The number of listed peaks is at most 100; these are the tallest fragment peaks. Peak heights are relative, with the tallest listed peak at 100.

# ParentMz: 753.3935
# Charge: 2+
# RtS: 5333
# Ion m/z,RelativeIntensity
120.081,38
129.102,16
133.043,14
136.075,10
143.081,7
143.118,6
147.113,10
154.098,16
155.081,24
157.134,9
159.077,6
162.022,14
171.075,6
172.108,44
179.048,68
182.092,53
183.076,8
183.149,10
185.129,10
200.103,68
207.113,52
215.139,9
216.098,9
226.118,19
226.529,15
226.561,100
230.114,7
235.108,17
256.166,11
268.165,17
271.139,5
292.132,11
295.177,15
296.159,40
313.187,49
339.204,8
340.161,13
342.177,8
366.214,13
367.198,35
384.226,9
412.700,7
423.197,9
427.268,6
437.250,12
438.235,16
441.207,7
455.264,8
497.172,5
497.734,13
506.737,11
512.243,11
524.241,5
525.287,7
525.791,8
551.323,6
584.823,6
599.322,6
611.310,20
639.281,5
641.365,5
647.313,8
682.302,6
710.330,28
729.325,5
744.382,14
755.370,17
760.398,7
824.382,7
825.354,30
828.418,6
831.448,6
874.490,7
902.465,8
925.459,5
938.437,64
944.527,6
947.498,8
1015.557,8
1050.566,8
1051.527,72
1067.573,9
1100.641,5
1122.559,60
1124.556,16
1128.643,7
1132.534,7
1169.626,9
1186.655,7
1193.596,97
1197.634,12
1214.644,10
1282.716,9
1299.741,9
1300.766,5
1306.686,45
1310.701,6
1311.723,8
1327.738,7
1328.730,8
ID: QAIAALIDRDFIC[+57.0215]
Confidence: 99%
Molecular formula: C66H108N18O20S | Precursor mass error: +1.1 ppm | Bonds covered: 10 of 12 | Protein: ABC transporter substrate-binding protein (CBS1_04840, A0ABX5QRL8) | Taxon: Fervidobacterium changbaicum | Termini: one end was not made by the enzyme
Annotated peaks:
- 120.081: imm. F
- 133.043: imm. C(cam)
- 143.081: int(AA)
- 157.134: int(AI-CO)
- 172.108: a2
- 179.048: y1
- 182.092: b2-H2O
- 183.076: b2-NH3
- 185.129: int(AI)
- 200.103: b2
- 256.166: int(AIA)
- 292.132: y2
- 295.177: b3-H2O
- 296.159: b3-NH3
- 313.187: b3
- 366.214: b4-H2O
- 367.198: b4-NH3
- 384.226: b4
- 427.268: a5
- 437.250: b5-H2O
- 438.235: b5-NH3
- 455.264: b5
- 525.287: b10-H2O++
- 525.791: b10-H2O++ iso1
- 551.323: b6-NH3
- 599.322: b11-NH3++
- 710.330: y5
- 744.382: prec-H2O++
- 825.354: y6
- 938.437: y7
- 1050.566: b10-NH3
- 1051.527: y8
- 1067.573: b10
- 1122.559: y9
- 1186.655: a11
- 1193.596: y10
- 1197.634: b11-NH3
- 1214.644: b11
- 1299.741: a12
- 1306.686: y11
- 1310.701: b12-NH3
- 1327.738: b12
- 1328.730: b12 iso1

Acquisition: Taxonomy: Fervidobacterium changbaicum. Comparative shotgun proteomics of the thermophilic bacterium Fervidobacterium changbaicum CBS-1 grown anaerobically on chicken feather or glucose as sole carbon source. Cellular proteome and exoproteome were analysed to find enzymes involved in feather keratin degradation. Proteins were subjected to digestion with trypsin. The spectra were recorded on Orbitrap Exploris 480.